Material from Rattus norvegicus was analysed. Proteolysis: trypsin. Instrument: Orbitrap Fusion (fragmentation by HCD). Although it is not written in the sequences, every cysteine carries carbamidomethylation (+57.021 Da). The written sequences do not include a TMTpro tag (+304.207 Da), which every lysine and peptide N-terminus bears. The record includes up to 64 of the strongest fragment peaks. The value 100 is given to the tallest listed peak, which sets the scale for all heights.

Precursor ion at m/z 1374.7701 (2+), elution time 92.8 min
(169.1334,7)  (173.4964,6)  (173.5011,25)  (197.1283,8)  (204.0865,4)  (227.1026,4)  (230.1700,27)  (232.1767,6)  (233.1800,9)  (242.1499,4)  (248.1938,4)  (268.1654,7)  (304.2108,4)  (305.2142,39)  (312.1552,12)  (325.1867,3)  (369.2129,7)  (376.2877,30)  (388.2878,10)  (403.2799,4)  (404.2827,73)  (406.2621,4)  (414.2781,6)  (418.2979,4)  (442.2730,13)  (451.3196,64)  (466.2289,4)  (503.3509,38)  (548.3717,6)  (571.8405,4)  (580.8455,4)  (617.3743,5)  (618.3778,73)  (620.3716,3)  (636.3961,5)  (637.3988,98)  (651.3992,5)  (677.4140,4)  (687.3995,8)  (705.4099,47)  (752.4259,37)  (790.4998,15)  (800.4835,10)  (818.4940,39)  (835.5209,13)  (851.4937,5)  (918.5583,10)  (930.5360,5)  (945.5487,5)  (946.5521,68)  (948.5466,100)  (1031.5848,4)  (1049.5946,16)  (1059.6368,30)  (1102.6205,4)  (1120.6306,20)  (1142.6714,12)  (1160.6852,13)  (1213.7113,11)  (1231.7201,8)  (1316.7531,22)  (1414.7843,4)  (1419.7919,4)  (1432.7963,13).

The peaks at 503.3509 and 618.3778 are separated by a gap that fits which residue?
The gap amounts to 115.0269; the matching residue is aspartate (D) at residue mass 115.0269.

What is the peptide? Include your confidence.
VVDSLQLTASNPVATPVDWK (firm, 99%)

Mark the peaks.
- 169.1334: int. PV-CO
- 197.1283: int. PV
- 242.1499: int. LQ
- 268.1654: int. PVA
- 305.2142: whole tag
- 312.1552: int. PVD
- 369.2129: int. PVAT
- 376.2877: a1
- 404.2827: b1
- 451.3196: y1
- 503.3509: b2
- 618.3778: b3
- 620.3716: y2-NH3
- 637.3988: y2
- 677.4140: a4
- 687.3995: b4-H2O
- 705.4099: b4
- 752.4259: y3
- 790.4998: a5
- 800.4835: b5-H2O
- 818.4940: b5
- 851.4937: y4
- 918.5583: a6
- 930.5360: y5-H2O
- 946.5521: b6
- 948.5466: y5
- 1031.5848: y6-H2O
- 1049.5946: y6
- 1059.6368: b7
- 1102.6205: y7-H2O
- 1120.6306: y7
- 1142.6714: b8-H2O
- 1160.6852: b8
- 1213.7113: b9-H2O
- 1231.7201: b9
- 1316.7531: y9
- 1414.7843: b11-H2O
- 1432.7963: b11

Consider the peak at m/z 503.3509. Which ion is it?
Assignment for m/z 503.3509: b2, i.e. the first 2 residues (VV), charge 1+.

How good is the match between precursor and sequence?
Taking 1374.7750 as the calculated m/z, the error equals -3.6 ppm.

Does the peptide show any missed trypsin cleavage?
No missed sites.

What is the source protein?
Peroxiredoxin-6 (Prdx6, O35244), residues 163 to 182.